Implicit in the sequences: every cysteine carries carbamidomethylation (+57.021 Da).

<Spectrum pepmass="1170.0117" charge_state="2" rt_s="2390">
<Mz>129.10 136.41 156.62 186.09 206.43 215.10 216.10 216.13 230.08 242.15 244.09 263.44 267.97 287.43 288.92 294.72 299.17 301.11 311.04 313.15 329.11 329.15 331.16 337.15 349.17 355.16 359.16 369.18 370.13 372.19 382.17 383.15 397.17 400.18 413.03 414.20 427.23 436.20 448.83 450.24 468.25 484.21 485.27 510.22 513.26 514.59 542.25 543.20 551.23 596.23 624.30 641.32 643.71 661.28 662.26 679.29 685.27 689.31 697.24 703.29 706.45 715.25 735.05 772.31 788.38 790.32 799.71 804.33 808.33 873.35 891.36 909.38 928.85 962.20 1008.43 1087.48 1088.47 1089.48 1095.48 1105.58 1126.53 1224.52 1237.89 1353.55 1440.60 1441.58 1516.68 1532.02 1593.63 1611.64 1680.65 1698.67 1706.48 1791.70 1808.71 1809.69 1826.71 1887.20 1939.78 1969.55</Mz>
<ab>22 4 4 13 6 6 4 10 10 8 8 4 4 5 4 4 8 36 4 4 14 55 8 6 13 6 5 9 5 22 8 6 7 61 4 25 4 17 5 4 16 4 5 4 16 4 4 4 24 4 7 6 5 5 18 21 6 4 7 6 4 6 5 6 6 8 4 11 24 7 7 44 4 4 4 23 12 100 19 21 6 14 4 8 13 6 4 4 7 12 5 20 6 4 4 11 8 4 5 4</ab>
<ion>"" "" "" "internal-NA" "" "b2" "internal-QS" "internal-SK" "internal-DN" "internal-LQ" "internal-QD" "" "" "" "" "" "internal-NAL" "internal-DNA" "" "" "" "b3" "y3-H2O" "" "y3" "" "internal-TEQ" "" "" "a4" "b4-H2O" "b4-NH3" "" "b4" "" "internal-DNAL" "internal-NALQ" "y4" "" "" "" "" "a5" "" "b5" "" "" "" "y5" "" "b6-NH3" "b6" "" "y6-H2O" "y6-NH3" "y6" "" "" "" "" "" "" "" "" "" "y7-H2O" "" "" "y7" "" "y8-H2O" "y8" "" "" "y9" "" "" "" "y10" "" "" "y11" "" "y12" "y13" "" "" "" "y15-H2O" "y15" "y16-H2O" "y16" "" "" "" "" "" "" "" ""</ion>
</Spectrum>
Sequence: VDNALQSGNSQ[Deamidated]ESVTEQDSKDS [very strong, 98%]
Modified residues: deamidation on Q11
Molecular formula: C91H147N27O45
Mass error: +1.9 ppm
Intensity explained: 57%
Precursor neutral mass: 2338.009 Da

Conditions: The sample comes from Homo sapiens. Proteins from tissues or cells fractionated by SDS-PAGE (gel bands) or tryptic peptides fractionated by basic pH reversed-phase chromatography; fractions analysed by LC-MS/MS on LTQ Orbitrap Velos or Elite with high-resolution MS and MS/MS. Sample details: clinical group: histologically normal; time: adult; material: gallbladder; extract: basic reversed-phase peptide fractionation; method: basic reversed-phase fractionation, LTQ Orbitrap Elite; fraction: 12. Fragmentation was done with HCD.